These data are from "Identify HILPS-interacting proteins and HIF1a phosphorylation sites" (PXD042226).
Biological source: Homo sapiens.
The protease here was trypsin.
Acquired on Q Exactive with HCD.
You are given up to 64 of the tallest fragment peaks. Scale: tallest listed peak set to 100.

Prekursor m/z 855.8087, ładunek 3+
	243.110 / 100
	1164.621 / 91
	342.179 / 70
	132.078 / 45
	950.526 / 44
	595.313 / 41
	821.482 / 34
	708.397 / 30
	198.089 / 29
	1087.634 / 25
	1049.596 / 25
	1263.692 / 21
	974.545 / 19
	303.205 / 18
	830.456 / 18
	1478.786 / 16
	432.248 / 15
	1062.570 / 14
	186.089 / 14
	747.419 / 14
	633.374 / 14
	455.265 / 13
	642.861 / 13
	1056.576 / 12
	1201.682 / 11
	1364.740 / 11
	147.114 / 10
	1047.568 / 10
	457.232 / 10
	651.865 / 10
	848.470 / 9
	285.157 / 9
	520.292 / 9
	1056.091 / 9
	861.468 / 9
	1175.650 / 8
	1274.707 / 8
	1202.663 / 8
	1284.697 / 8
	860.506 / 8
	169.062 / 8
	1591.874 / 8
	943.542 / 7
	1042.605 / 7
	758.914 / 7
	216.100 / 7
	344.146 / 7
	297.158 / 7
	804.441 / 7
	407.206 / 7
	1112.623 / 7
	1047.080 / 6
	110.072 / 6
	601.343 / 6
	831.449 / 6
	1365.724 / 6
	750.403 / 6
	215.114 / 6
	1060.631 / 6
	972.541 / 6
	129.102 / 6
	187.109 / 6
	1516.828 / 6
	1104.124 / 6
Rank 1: [Carbamidomethyl]-GQVLPAHTLLNTVDVELIYEGVK (tentative, 50%)
Measured neutral mass: 2564.404 Da
Fragment assignments: imm. H (110.072) | y1-H2O (129.102) | y1 (147.114) | int. NT-H2O (198.089) | a2 (215.114) | int. NT (216.100) | b2 (243.110) | y3 (303.205) | b3 (342.179) | int. DVE (344.146) | int. PAHT (407.206) | y4 (432.248) | b4 (455.265) | int. DVEL (457.232) | int. PAHTL (520.292) | y5 (595.313) | b11^2 (601.343) | int. PAHTLL (633.374) | b12-H2O^2 (642.861) | b12^2 (651.865) | y6 (708.397) | b14-NH3^2 (750.403) | b14^2 (758.914) | y7 (821.482) | b8 (861.468) | y8 (950.526) | b9 (974.545) | y19-H2O^2 (1047.080) | y19-NH3^2 (1047.568) | y9 (1049.596) | b10 (1087.634) | y20^2 (1112.623) | y10 (1164.621) | b11 (1201.682) | y11 (1263.692) | y12 (1364.740) | y13 (1478.786) | b14 (1516.828) | y14 (1591.874)